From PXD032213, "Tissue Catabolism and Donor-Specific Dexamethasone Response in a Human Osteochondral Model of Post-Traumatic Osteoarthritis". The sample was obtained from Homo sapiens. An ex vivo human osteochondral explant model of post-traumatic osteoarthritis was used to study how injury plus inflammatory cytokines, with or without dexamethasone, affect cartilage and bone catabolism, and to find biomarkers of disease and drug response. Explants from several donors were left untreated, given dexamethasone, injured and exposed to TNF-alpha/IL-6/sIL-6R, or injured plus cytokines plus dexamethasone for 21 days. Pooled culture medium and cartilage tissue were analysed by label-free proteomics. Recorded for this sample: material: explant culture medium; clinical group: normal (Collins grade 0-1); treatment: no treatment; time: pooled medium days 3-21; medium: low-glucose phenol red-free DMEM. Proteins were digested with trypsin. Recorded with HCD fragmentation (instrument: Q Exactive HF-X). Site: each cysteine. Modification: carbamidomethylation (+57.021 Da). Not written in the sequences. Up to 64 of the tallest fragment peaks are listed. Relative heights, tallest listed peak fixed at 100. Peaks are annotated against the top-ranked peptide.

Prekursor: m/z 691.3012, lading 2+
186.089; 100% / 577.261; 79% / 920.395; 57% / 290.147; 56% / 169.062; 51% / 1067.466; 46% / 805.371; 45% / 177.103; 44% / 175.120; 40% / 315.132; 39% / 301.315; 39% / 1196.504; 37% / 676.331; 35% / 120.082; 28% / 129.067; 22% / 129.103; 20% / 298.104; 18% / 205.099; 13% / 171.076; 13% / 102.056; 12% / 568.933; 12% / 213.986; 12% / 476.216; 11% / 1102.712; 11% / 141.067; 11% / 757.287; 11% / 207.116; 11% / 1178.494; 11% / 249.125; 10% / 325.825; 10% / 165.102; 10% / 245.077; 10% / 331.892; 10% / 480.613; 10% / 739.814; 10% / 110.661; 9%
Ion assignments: imm. E at 102.06, imm. F at 120.08, b_2-NH3 at 169.06, y_1 at 175.12, b_2 at 186.09, int. DE at 245.08, y_2 at 290.15, b_3-NH3 at 298.10, b_3 at 315.13, y_4 at 476.22, y_5 at 577.26, y_6 at 676.33, y_7 at 805.37, y_8 at 920.40, y_9 at 1067.47, y_10-H2O at 1178.49, y_10 at 1196.50
Peptide call: GQEFDEVTADDR
Confidence in the match: secure
Modifications: none; Precursor error: +6.1 ppm; Protein match: Fatty acid-binding protein, adipocyte (FABP4, P15090); Residues: 68-79; Protein's organism: Homo sapiens; Observed mass: 1380.588 Da; Order not shown by the fragments: G1-Q2, A9-D10